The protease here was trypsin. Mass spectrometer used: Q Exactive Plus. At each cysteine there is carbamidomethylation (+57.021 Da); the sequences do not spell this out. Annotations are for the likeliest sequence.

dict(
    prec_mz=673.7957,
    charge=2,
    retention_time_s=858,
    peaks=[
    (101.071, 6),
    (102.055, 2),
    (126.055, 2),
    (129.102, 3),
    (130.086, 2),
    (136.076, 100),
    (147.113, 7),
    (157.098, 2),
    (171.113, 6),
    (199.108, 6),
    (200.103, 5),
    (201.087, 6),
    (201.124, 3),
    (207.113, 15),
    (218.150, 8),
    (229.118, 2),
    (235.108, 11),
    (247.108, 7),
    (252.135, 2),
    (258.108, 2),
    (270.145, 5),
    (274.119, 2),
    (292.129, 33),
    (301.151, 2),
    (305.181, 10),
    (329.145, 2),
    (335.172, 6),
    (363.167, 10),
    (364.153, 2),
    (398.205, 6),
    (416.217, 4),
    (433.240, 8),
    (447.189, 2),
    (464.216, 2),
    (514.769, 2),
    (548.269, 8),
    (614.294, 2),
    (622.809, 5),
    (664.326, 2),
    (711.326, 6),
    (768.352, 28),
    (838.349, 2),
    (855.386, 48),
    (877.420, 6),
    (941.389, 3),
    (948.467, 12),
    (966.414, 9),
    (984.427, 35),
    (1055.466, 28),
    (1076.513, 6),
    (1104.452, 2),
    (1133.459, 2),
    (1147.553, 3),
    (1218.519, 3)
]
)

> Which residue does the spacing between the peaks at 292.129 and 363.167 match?
The gap is 71.038, which matches alanine (A), residue mass 71.037.

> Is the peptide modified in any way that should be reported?
No modifications to list.

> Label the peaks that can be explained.
147.113 [y1]; 218.150 [y2]; 305.181 [y3]; 433.240 [y4]; 548.269 [y5]; 711.326 [y6]; 768.352 [y7]; 855.386 [y8]; 984.427 [y9]; 1055.466 [y10]; 1218.519 [y11]; 292.129 [b3]; 363.167 [b4]; 129.102 [y1-H2O]; 130.086 [y1-NH3]; 201.124 [y2-NH3]; 416.217 [y4-NH3]; 838.349 [y8-NH3]; 966.414 [y9-H2O]; 274.119 [b3-H2O]; 101.071 [a2]; 335.172 [a4]; 201.087 [internal AE]; 207.113 [internal AY-CO]; 235.108 [internal AY]; 364.153 [internal YAE]; 102.055 [imm. E]; 136.076 [imm. Y]

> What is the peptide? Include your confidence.
GAYAESGYDQSAK
Conf.: 99%

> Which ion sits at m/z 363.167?
Identity of m/z 363.167: b4 - the first 4 residues (GAYA), charge 1+.

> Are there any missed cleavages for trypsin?
The peptide contains none.